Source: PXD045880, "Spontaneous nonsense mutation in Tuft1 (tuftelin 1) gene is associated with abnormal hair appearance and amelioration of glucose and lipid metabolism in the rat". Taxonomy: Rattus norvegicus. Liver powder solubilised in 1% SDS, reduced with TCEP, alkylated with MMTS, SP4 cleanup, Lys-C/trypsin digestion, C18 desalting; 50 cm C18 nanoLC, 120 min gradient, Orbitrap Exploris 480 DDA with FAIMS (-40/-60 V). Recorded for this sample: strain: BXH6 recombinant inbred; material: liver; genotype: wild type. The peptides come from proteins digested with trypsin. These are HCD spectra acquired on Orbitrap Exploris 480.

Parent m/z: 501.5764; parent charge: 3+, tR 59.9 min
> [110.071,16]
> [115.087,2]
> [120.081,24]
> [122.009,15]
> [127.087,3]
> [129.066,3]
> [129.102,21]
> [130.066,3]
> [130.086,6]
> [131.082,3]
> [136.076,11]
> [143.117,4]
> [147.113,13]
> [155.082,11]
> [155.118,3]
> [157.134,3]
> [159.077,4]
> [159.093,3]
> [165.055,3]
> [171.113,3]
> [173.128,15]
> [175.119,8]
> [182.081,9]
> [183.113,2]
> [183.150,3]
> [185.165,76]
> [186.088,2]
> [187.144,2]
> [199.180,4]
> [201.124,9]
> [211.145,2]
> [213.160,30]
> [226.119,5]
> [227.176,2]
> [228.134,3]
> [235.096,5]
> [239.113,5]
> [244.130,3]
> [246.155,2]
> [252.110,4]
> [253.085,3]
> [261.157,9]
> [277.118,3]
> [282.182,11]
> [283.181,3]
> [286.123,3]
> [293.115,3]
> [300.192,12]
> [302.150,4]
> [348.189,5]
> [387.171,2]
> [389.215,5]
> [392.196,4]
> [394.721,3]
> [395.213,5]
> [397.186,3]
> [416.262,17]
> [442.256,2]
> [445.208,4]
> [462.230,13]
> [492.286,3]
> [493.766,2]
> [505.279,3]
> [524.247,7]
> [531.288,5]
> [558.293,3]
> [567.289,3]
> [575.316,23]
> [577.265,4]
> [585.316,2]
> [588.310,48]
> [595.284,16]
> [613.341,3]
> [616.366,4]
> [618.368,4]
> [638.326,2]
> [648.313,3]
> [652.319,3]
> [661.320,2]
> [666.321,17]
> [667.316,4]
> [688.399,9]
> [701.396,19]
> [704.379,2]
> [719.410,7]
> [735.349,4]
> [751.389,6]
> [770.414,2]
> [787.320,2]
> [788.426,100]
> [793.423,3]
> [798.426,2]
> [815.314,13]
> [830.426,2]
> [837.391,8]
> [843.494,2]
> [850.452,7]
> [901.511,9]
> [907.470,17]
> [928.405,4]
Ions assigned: 147.11 [y(1)+], 261.16 [y(2)+], 131.08 [y(2)++], 348.19 [y(3)+], 462.23 [y(4)+], 575.32 [y(5)+], 688.40 [y(6)+], 837.39 [y(7)+], 239.11 [b(2)+], 524.25 [b(5)+], 595.28 [b(6)+], 666.32 [b(7)+], 815.31 [b(8)+], 928.41 [b(9)+], 129.10 [y(1)-H2O+], 130.09 [y(1)-NH3+], 244.13 [y(2)-NH3+], 445.21 [y(4)-NH3+], 558.29 [y(5)-NH3+], 577.27 [b(6)-H2O+], 648.31 [b(7)-H2O+], 567.29 [a(6)+], 638.33 [a(7)+], 787.32 [a(8)+], 110.07 [imm(H)]
Hits:
1. HTLDGAAC(mmts)LLNSNK [99%]
Monoisotopic mass: 1501.7017 Da | Error: +3.7 ppm | Bonds covered: 10 of 13 | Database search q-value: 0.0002